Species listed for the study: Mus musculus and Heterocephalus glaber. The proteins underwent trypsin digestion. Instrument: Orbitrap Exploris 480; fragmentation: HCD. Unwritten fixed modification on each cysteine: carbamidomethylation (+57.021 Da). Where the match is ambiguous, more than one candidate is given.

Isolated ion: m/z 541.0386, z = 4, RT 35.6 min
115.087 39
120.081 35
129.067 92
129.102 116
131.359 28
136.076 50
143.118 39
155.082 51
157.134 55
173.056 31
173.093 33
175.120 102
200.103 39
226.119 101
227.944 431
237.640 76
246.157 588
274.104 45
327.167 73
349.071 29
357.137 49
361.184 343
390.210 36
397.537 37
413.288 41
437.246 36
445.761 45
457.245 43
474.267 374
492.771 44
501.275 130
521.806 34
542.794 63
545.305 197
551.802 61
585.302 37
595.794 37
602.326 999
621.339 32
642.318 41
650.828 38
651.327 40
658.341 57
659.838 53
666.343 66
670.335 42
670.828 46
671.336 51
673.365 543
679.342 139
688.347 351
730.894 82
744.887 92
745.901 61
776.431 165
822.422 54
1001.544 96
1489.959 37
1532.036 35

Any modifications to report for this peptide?
No.

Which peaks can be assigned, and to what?
y1 +R (175.120), y2 +A (246.157), y3 +D (361.184), y4 +L (474.267), y4++ (237.640), y5 +A (545.305), y6 +G (602.326), y7 +A (673.365), b4 (413.288), b7 +YEA (776.431), b8++ +P (437.246), b9 +Q (1001.544), b9++ (501.275), b10++ +T (551.802), b12++ +TD (659.838), b13++ +G (688.347), b14++ +L (744.887), y4-NH3 (457.245), y6-NH3 (585.302), b10-H2O++ (542.794), b12-H2O++ (650.828), b12-NH3++ (651.327), b13-H2O++ (679.342), AG internal (129.067), DG internal (173.056), AGA internal (200.103), PQ internal (226.119), TDG internal (274.104), PQT internal (327.167), imm. Y (136.076)

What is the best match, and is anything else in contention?
KGVKYEAPQTTDGLAGALDAR
ID confidence: 0.99

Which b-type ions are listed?
b4, b7, b8, b9, b10, b12, b13 and b14.

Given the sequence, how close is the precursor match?
Calculated m/z: 541.0367; error: +3.6 ppm.

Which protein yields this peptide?
Target of Myb1 membrane trafficking protein (Tom1, O88746, Mus musculus), residues 382 to 402.

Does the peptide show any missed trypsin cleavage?
2 (after K1 and K4).